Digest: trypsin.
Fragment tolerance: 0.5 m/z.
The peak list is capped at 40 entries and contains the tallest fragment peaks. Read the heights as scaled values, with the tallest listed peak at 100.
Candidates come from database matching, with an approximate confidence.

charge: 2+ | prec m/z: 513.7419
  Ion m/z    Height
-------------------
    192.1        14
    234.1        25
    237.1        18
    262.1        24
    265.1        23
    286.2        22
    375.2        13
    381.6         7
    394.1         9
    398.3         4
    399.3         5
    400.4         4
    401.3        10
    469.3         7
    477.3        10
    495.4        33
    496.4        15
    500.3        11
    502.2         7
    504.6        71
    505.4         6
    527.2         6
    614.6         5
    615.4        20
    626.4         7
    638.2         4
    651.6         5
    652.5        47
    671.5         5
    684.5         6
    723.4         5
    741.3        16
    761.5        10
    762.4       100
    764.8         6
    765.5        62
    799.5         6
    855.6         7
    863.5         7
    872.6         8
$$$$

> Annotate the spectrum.
237.1 is a2; 265.1 is b2; 286.2 is y2; 394.1 is b3-H2O; 401.3 is y3; 500.3 is y4; 504.6 is p-H2O^2+; 527.2 is b4; 615.4 is y5; 626.4 is b5; 723.4 is b6-H2O; 741.3 is b6; 762.4 is y6; 863.5 is y7

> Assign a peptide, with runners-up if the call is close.
  YTFDVDTR[+10.0083]	99%

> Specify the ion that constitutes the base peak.
m/z 762.4 is y6: the last 6 residues (FDVDTR), charge 1+.